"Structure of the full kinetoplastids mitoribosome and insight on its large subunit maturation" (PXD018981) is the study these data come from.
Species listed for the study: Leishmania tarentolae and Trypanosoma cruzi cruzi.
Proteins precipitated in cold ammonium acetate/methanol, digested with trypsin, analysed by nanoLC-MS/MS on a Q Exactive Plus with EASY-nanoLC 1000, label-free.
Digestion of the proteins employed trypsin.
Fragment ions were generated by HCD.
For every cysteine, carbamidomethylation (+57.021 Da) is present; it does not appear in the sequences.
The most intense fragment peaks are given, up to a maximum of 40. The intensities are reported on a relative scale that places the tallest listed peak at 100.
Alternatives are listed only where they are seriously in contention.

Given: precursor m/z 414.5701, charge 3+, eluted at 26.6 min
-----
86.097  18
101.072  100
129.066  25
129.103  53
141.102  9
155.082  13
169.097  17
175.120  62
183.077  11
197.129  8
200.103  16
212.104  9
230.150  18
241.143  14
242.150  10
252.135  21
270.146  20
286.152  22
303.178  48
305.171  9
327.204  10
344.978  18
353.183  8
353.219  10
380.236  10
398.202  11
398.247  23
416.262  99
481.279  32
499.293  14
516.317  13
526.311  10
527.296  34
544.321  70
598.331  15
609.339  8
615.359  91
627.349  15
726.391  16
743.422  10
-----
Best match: KTPATQAQLQR, 0.99
Modified residues: none
Error: -0.3 ppm
Intensity explained: 81%
Bond coverage: 8 of 10
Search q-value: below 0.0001
Protein: Pentacotripeptide-repeat region of PRORP domain-containing protein (LtaPh_2017200, A0A640KET7)
Taxon: Leishmania tarentolae
Labelled peaks: Q immonium 101.07, y3 416.26, y5 615.36, y4 544.32, y1 175.12, y2 303.18, y4-NH3 527.30, b5-H2O 481.28, y2-NH3 286.15, internal TPA-H2O 252.14, internal TPA 270.15, L/I immonium 86.10, b2 230.15, internal PA 169.10, internal QA 200.10, y6-NH3 726.39, b6 627.35, y5-NH3 598.33, b5-H2O++ 241.14, b5 499.29, internal PATQ 398.20, internal QL 242.15, b4-H2O 380.24, b3 327.20, y4-H2O 526.31, y6 743.42, internal PA-CO 141.10, b6-H2O++ 305.17, b6-H2O 609.34